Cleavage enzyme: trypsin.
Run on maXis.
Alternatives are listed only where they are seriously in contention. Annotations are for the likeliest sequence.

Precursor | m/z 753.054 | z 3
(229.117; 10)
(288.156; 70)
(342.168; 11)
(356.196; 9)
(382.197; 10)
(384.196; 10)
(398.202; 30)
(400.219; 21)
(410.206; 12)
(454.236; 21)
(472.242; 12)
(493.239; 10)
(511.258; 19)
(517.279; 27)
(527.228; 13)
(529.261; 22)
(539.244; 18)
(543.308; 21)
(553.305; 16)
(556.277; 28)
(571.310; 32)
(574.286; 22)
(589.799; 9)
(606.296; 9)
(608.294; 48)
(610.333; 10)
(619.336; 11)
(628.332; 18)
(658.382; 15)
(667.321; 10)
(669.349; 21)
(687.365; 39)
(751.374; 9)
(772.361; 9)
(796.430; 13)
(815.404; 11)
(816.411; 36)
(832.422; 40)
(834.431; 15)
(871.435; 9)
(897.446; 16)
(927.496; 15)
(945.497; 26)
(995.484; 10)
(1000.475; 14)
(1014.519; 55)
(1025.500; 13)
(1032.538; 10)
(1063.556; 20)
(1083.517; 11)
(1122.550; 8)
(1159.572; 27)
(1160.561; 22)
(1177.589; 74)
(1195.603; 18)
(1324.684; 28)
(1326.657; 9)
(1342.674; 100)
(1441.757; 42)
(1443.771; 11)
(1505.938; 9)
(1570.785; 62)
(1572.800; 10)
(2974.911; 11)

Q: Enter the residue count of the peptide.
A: It contains 21 residues.

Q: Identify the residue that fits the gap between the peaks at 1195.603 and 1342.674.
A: With a residue mass of 147.068, phenylalanine (F) matches the gap of 147.071.

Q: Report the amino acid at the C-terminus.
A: Threonine, written T.

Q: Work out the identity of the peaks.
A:
- 1342.674: b12
- 1177.589: b11-H2O
- 288.156: y3
- 1570.785: b14
- 1014.519: b10-H2O
- 832.422: b8
- 687.365: y7
- 816.411: y8
- 571.310: b6
- 398.202: y4-H2O
- 556.277: y6-H2O
- 574.286: y6
- 454.236: b5-H2O
- 400.219: internal LGTQ
- 511.258: internal FLSY
- 1195.603: b11
- 553.305: b6-H2O
- 927.496: b9-H2O
- 410.206: internal YFV
- 472.242: b5
- 1572.800: y14
- 229.117: internal VE
- 1032.538: b10

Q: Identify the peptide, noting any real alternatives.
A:
  AGTELVNFLSYFVELGTQPAT | high

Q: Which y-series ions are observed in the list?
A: y3, y6, y7, y8 and y14.